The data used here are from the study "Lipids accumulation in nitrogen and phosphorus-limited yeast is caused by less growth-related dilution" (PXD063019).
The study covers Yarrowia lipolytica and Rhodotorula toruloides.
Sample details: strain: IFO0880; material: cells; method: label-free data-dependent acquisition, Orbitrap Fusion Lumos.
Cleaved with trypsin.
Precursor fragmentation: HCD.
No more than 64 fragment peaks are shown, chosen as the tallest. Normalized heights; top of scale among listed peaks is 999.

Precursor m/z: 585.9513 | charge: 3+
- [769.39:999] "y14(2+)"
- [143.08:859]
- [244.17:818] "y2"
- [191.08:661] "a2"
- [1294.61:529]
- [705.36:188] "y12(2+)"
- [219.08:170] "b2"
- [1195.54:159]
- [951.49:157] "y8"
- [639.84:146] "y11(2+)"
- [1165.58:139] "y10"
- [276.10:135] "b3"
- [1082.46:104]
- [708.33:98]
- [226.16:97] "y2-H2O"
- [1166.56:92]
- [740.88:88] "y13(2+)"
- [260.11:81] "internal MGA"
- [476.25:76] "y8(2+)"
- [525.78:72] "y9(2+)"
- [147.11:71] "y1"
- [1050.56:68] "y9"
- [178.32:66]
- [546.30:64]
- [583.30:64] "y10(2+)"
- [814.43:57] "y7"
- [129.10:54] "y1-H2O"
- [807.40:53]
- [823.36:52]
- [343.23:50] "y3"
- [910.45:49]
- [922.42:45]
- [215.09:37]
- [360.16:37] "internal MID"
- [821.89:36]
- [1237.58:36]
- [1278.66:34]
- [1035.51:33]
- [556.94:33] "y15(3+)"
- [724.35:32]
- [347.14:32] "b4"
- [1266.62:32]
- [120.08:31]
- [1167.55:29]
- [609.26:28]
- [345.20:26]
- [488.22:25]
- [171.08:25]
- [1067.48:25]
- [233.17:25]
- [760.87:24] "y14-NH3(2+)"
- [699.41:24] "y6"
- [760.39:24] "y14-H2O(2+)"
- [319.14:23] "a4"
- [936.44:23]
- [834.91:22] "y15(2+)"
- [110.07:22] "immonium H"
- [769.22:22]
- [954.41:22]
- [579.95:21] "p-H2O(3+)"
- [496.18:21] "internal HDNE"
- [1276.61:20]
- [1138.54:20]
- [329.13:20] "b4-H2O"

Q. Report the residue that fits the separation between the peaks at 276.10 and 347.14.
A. Spacing 71.04 -> alanine (A), residue mass 71.04.

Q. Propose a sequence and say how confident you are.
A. SMGAMIDVHDNELVPK - secure